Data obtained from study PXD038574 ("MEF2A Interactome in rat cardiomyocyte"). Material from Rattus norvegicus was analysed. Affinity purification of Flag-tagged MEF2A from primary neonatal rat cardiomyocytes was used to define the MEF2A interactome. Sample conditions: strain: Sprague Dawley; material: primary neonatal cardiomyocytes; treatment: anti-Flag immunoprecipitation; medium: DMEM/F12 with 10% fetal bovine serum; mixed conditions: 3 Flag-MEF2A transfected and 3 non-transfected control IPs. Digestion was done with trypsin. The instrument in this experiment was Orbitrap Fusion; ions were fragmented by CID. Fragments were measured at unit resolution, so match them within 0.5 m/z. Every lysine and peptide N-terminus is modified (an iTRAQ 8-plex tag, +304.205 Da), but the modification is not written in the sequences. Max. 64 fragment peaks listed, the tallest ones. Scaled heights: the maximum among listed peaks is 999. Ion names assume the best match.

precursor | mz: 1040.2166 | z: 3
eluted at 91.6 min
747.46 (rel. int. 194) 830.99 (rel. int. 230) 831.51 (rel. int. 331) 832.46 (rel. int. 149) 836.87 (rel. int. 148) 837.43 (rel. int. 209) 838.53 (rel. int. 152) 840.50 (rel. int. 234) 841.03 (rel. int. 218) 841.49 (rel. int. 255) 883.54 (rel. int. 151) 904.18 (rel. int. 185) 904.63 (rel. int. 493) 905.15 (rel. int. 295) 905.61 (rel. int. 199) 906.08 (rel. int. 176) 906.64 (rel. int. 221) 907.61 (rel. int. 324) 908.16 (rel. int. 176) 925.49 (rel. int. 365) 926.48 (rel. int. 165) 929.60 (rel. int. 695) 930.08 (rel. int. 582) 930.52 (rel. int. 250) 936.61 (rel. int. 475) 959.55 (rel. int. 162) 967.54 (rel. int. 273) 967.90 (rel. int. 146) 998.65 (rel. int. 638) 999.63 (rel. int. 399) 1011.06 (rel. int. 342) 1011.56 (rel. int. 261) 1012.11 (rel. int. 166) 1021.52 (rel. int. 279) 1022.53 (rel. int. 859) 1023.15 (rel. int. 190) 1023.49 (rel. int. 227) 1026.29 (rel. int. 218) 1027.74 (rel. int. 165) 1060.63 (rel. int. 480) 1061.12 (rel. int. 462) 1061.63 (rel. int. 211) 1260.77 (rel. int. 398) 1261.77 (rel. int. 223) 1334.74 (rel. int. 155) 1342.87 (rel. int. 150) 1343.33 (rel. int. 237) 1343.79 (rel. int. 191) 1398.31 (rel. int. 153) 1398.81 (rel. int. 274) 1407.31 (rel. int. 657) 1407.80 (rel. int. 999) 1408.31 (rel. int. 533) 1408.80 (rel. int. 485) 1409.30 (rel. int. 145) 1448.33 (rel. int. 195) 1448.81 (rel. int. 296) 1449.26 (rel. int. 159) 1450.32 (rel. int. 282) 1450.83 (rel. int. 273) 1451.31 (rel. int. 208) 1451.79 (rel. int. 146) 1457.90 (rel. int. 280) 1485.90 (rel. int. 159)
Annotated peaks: 747.46 = b4; 830.99 = y11(2+); 883.54 = y5-H2O; 929.60 = b10(2+); 998.65 = y6; 999.63 = y6 13C; 1011.06 = b11(2+); 1060.63 = b12(2+); 1260.77 = y8; 1261.77 = y8 13C; 1342.87 = b6 or y17(2+); 1457.90 = b7
Interpretation: EALEYKDREDYVPYTGEK as its M+1 isotope
Probability: 35%
Could also be: nothing close